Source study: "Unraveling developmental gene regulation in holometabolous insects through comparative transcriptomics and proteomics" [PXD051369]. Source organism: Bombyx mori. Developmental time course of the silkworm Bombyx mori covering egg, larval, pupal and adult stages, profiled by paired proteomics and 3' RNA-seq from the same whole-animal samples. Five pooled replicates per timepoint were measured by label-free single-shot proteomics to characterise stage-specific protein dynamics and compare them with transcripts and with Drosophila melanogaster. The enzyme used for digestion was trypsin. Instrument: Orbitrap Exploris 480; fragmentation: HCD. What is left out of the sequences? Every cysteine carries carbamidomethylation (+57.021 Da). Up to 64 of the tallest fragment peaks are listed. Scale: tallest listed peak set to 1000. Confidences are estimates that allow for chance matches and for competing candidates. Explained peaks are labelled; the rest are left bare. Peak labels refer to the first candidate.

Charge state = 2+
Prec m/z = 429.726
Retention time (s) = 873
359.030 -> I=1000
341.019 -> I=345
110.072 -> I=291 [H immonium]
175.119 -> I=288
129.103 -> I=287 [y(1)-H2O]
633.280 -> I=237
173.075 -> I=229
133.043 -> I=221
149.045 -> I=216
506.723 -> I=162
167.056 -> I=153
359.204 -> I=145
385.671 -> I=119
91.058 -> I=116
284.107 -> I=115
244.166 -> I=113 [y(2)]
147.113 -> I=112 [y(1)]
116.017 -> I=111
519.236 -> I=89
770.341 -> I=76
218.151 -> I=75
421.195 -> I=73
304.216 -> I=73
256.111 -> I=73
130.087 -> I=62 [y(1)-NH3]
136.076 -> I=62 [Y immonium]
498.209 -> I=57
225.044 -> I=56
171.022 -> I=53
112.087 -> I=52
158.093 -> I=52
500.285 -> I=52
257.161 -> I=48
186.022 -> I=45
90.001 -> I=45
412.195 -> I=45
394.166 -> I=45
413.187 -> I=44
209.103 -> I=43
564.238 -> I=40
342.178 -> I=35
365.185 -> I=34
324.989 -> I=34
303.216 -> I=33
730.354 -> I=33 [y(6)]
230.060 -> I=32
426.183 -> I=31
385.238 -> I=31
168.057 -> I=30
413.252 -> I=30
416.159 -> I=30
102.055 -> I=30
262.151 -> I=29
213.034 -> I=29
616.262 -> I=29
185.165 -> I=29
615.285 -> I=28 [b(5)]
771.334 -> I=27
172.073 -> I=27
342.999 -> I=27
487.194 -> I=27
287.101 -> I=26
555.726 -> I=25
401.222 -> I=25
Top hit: KDYHAPK (confidence 50%)
Observed mass: 857.437 Da